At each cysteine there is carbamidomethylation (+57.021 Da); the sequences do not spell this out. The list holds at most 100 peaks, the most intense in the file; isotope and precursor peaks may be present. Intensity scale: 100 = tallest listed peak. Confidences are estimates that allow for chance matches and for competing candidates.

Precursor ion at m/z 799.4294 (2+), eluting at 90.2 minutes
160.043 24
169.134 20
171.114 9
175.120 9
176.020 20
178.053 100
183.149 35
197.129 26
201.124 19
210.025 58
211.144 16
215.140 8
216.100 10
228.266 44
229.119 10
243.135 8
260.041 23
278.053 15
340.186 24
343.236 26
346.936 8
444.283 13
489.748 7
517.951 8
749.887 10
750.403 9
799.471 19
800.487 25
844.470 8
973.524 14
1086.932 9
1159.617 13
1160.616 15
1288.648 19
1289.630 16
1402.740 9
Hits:
1. VPIEWESVDVTPVK	99%
Modifications: none
Theoretical neutral mass: 1596.8399 Da
Precursor mass error: +2.7 ppm
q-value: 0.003
Stretches of unproven order: E6-V10, P12-K14
Ion assignments: 343.236 (y3) | 197.129 (b2) | 340.186 (int(PIE)) | 169.134 (a2) | 1288.648 (y11) | 1160.616 (y10 iso1) | 973.524 (y9) | 1159.617 (y10) | 444.283 (y4) | 749.887 (y13^2)

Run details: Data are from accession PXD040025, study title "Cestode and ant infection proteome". The sample is from Temnothorax nylanderi. Protease: trypsin. Recorded with HCD fragmentation (instrument: Q Exactive HF).